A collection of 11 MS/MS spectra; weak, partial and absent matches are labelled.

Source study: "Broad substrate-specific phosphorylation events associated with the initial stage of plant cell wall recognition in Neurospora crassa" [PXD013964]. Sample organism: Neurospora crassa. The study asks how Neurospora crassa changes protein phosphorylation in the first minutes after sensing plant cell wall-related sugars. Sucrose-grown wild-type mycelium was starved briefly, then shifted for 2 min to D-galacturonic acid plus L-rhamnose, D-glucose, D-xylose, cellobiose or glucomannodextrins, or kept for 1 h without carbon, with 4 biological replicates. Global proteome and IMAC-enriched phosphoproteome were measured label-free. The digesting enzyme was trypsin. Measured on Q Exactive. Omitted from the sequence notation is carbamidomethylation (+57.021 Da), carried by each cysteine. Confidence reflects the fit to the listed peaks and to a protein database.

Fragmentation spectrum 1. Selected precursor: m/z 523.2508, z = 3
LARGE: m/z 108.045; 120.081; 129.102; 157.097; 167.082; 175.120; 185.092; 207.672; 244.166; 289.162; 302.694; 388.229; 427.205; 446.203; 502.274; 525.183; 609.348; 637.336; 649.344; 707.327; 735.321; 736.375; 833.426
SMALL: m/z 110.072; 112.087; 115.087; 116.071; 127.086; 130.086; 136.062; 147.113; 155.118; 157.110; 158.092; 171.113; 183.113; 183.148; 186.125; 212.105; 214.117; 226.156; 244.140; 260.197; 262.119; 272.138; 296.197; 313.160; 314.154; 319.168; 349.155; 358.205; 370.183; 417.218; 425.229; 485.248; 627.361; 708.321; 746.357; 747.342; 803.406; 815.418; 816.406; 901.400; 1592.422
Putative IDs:
1) RSS[Phospho]GGPLPSFNVGGR: 90%
2) RS[Phospho]SGGPLPSFNVGGR: 10%
The fragments leave the site open.
Theoretical neutral mass: 1566.7304 Da | Order taken from the database: R1-S2, S3-G5, P6-L7
Interpreted peaks (best match):
- 175.120: y1+
- 289.162: y3+
- 388.229: y4+
- 502.274: y5+
- 649.344: y6+
- 736.375: y7+
- 833.426: y8+
- 417.218: y8++
- 244.140: b2+
- 525.183: b5+
- 735.321: b7+
- 157.110: y1-H2O+
- 158.092: y1-NH3+
- 272.138: y3-NH3+
- 485.248: y5-NH3+
- 815.418: y8-H2O+
- 816.406: y8-NH3+
- 313.160: b3-H3PO4+
- 370.183: b4-H3PO4+
- 427.205: b5-H3PO4+
- 637.336: b7-H3PO4+
- 901.400: b9-H2O+
- 707.327: a7+
- 129.102: int VG-CO
- 157.097: int VG
- 167.082: int PS-H2O
- 185.092: int PS
- 186.125: int NV-CO
- 212.105: int GGP
- 214.117: int NV
- 262.119: int FN
- 446.203: int PSFN
- 112.087: Imm-R-NH3
- 120.081: Imm-F

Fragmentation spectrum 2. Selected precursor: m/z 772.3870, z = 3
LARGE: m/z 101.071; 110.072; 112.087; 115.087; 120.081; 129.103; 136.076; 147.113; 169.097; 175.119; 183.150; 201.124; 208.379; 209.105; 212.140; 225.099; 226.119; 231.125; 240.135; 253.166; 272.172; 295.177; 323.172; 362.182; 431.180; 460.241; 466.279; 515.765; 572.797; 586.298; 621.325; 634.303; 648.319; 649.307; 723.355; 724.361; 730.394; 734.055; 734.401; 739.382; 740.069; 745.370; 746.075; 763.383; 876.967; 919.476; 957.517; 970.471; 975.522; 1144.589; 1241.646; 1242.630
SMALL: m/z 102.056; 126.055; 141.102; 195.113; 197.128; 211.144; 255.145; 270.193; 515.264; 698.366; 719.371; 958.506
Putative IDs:
1) EKHS[Phospho]LADIVPPQPVHNAEPR isolated at M+1: 90%
Theoretical neutral mass: 2313.1267 Da | Order taken from the database: E1-S4, L5-D7, I8-V9, P13-V14, N16-E18
Interpreted peaks:
- 175.119: y1+
- 272.172: y2+
- 586.298: y5+
- 723.355: y6+
- 362.182: y6++
- 919.476: y8+
- 460.241: y8++
- 1144.589: y10+
- 572.797: y10++
- 1241.646: y11+
- 621.325: y11++
- 876.967: y16++
- 431.180: b7++
- 634.303: b11++
- 255.145: y2-NH3+
- 515.264: y9-H2O++
- 240.135: b2-H2O+
- 763.383: b7-H3PO4+
- 975.522: b9-H3PO4+
- 102.056: a1+
- 195.113: int PP
- 197.128: int VP
- 226.119: int PQ
- 323.172: int PPQ
- 101.071: Imm-Q
- 110.072: Imm-H
- 112.087: Imm-R-NH3
- 515.765: y9-H2O++ isotope
- 724.361: y6+ isotope

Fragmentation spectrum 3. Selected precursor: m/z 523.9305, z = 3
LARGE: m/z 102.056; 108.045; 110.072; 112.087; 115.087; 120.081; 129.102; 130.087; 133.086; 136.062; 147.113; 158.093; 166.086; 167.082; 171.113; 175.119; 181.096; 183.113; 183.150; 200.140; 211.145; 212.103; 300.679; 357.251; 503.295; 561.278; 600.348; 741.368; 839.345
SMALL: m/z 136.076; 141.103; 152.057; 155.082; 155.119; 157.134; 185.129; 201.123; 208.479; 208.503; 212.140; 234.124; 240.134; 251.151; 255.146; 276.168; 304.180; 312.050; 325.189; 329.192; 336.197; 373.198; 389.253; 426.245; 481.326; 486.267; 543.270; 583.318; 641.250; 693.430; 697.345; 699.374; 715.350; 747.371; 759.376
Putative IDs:
1) RFSTS[Phospho]PTLPNLTR: 45%
2) RFS[Phospho]TSPTLPNLTR: 40%
3) RFST[Phospho]SPTLPNLTR: 15%
The fragments leave the site open.
Interpreted peaks (best match):
- 175.119: y1+
- 276.168: y2+
- 389.253: y3+
- 503.295: y4+
- 600.348: y5+
- 300.679: y5++
- 304.180: b2+
- 158.093: y1-NH3+
- 486.267: y4-NH3+
- 583.318: y5-NH3+
- 373.198: b3-H2O+
- 561.278: b5-H3PO4+
- 641.250: b5-H2O+
- 759.376: b7-H3PO4+
- 839.345: b7-H2O+
- 325.189: int LPN
- 112.087: Imm-R-NH3
- 120.081: Imm-F

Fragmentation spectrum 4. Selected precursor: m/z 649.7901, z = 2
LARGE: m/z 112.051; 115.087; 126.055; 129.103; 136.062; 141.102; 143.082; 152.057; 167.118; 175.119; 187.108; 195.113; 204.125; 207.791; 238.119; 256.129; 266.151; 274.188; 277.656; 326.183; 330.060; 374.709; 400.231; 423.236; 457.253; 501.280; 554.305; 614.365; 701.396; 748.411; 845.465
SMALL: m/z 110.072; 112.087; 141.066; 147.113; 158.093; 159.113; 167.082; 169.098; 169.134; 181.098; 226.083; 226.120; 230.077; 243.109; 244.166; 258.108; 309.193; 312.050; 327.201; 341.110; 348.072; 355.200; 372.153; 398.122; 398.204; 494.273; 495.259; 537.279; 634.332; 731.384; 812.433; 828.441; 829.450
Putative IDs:
1) AADNQSLTGS[Phospho]VR: 90%
2) AADNQSLT[Phospho]GSVR: 5%
The fragments leave the site open.
Theoretical neutral mass: 1297.5664 Da | Order taken from the database: Q5-S10
Interpreted peaks (best match):
- 175.119: y1+
- 274.188: y2+
- 143.082: b2+
- 258.108: b3+
- 372.153: b4+
- 158.093: y1-NH3+
- 400.231: y4-H3PO4+
- 501.280: y5-H3PO4+
- 614.365: y6-H3PO4+
- 701.396: y7-H3PO4+
- 829.450: y8-H3PO4+
- 115.087: a2+
- 112.087: Imm-R-NH3

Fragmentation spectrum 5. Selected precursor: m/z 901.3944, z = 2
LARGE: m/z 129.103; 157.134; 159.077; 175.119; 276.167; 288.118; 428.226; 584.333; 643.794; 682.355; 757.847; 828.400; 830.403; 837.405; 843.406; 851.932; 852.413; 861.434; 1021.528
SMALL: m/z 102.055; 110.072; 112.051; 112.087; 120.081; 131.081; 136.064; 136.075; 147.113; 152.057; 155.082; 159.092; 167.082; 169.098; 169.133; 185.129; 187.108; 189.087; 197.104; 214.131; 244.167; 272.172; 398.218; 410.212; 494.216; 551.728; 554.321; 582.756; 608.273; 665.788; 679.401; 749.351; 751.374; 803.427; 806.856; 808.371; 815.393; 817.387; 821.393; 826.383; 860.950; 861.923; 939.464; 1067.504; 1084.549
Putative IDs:
1) TSTGSWGAIGSDRPSS[Phospho]R: 50%
2) TSTGSWGAIGSDRPS[Phospho]SR: 40%
The fragments leave the site open.
Interpreted peaks (best match):
- 175.119: y1+
- 189.087: b2+
- 428.226: y4-H3PO4+
- 584.333: y5-H3PO4+
- 1084.549: y11-H3PO4+
- 582.756: y11-H2O++
- 843.406: b9-H2O+
- 852.413: parent-H3PO4++
- 112.087: Imm-R-NH3
- 159.092: Imm-W

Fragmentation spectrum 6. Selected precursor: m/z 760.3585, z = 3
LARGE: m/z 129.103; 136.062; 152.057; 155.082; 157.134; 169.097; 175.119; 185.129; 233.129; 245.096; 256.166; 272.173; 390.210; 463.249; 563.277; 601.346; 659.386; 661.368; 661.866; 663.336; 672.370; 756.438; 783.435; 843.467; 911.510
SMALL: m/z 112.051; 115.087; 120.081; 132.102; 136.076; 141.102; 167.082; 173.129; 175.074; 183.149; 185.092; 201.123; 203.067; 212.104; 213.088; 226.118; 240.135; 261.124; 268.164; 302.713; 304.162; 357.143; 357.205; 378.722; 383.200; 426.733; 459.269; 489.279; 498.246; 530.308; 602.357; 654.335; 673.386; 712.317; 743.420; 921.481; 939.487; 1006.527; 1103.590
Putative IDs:
1) AIS[Phospho]PM[Oxidation]PSPANGGPYSPGLVSQR: 50%
2) AISPM[Oxidation]PS[Phospho]PANGGPYSPGLVSQR: 45%
The fragments leave the site open.
Interpreted peaks (best match):
- 175.119: y1+
- 390.210: y3+
- 489.279: y4+
- 602.357: y5+
- 659.386: y6+
- 756.438: y7+
- 378.722: y7++
- 843.467: y8+
- 1006.527: y9+
- 1103.590: y10+
- 185.129: b2+
- 157.134: a2+
- 212.104: int GGP
- 268.164: int PGL
- 136.076: Imm-Y

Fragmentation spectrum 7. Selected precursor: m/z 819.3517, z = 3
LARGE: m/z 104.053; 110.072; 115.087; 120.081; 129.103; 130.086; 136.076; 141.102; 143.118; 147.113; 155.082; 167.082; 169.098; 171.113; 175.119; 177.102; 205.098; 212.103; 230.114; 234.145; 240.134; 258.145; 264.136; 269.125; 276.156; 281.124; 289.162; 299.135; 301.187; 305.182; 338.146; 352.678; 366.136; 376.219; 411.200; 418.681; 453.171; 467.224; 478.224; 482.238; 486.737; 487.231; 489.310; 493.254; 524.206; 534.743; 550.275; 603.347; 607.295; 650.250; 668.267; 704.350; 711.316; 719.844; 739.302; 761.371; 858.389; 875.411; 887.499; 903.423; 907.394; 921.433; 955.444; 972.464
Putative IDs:
1) GFGGPGGSSFS[Phospho]PPSNAPNGPGGGFGGR: 55%
2) GFGGPGGSS[Phospho]FSPPSNAPNGPGGGFGGR: 15%
3) GFGGPGGS[Phospho]SFSPPSNAPNGPGGGFGGR: 15%
The fragments leave the site open.
Interpreted peaks (best match):
- 175.119: y1+
- 289.162: y3+
- 493.254: y5+
- 550.275: y6+
- 607.295: y7+
- 704.350: y8+
- 352.678: y8++
- 761.371: y9+
- 875.411: y10+
- 972.464: y11+
- 486.737: y11++
- 719.844: y16++
- 205.098: b2+
- 858.389: y10-NH3+
- 955.444: y11-NH3+
- 478.224: y11-NH3++
- 177.102: a2+
- 212.103: int GGP
- 269.125: int PNG
- 281.124: int PSN-H2O
- 299.135: int PSN
- 467.224: int PPSNA
- 120.081: Imm-F

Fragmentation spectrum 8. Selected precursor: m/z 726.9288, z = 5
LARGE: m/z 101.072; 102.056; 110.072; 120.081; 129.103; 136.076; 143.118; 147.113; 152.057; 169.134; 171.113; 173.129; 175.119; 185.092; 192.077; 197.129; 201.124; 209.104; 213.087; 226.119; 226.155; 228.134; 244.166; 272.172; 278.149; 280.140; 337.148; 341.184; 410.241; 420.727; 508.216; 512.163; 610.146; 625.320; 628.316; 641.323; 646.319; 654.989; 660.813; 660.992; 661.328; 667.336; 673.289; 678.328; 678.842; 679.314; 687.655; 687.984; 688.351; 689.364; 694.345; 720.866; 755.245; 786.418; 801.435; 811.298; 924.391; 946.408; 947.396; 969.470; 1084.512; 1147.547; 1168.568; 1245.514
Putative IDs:
1) GIGAGDSRPGAS[Phospho]LGAAPDSDDENPPTESQLSEDLPK: 35%
2) GIGAGDS[Phospho]RPGASLGAAPDSDDENPPTESQLSEDLPK: 20%
The fragments leave the site open.
Interpreted peaks (best match):
- 147.113: y1+
- 244.166: y2+
- 688.351: y6+
- 801.435: y7+
- 720.866: y13++
- 171.113: b2+
- 228.134: b3+
- 129.103: y1-H2O+
- 226.155: y2-H2O+
- 625.320: b15-H3PO4++
- 143.118: a2+
- 226.119: int PGA
- 101.072: Imm-Q
- 102.056: Imm-E

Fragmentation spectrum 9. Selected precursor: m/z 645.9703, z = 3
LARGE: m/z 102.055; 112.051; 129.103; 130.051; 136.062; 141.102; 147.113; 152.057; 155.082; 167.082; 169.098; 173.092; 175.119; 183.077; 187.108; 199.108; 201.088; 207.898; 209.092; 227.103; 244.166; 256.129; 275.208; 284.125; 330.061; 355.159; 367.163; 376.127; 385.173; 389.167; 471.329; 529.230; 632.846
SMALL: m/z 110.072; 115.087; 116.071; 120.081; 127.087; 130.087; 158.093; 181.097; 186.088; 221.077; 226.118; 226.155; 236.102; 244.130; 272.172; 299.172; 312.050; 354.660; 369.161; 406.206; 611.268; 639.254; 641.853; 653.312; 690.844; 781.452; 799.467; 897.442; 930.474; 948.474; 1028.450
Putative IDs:
1) EAEPEPASEVASTS[Phospho]PVKK: 45%
2) EAEPEPASEVAS[Phospho]TSPVKK: 30%
3) EAEPEPASEVAST[Phospho]SPVKK: 10%
The fragments leave the site open.
Interpreted peaks (best match):
- 147.113: y1+
- 275.208: y2+
- 471.329: y4+
- 897.442: y8+
- 690.844: y13++
- 201.088: b2+
- 129.103: y1-H2O+
- 130.087: y1-NH3+
- 799.467: y8-H3PO4+
- 641.853: y13-H3PO4++
- 183.077: b2-H2O+
- 102.055: a1+
- 173.092: a2+

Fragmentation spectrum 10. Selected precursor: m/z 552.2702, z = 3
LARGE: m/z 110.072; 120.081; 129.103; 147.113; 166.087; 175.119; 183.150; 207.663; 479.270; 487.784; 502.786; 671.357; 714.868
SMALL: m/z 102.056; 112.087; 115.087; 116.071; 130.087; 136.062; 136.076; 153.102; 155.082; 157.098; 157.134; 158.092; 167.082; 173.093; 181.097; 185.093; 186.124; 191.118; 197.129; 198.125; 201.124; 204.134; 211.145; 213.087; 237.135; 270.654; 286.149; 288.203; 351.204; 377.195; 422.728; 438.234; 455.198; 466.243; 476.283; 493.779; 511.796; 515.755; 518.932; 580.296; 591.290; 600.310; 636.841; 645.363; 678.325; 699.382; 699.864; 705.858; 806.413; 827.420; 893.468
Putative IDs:
1) KSS[Phospho]LSDLPRPSMTR: 90%
2) KS[Phospho]SLSDLPRPSMTR: 10%
The fragments leave the site open.
Theoretical neutral mass: 1653.7910 Da | Order taken from the database: K1-S3, S5-D6, P8-R9, P10-T13
Interpreted peaks (best match):
- 175.119: y1+
- 591.290: y5+
- 422.728: y7++
- 479.270: y8++
- 580.296: y10++
- 636.841: y11++
- 158.092: y1-NH3+
- 827.420: y7-NH3+
- 671.357: y12-H3PO4++
- 714.868: y13-H3PO4++
- 198.125: b2-H2O+
- 112.087: Imm-R-NH3

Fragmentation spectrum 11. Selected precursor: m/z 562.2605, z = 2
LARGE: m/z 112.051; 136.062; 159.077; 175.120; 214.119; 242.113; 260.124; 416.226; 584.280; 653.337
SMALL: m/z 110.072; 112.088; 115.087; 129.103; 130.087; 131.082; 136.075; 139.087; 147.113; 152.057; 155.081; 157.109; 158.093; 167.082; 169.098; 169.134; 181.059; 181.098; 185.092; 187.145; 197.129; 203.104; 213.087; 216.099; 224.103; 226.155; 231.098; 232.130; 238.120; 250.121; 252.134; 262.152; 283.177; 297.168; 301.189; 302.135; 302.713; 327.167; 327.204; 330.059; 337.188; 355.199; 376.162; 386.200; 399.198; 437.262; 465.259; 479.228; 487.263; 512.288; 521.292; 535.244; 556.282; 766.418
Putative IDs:
1) TGTLPS[Phospho]APGSR: 99%
Theoretical neutral mass: 1122.5071 Da | Order taken from the database: T1-G2, P5-S6, P8-G9
Interpreted peaks:
- 175.120: y1+
- 262.152: y2+
- 416.226: y4+
- 487.263: y5+
- 376.162: y7++
- 159.077: b2+
- 260.124: b3+
- 157.109: y1-H2O+
- 158.093: y1-NH3+
- 399.198: y4-NH3+
- 556.282: y6-H3PO4+
- 653.337: y7-H3PO4+
- 766.418: y8-H3PO4+
- 242.113: b3-H2O+
- 355.199: b4-H2O+
- 131.082: a2+
- 232.130: a3+
- 155.081: int PG
- 169.098: int AP
- 112.088: Imm-R-NH3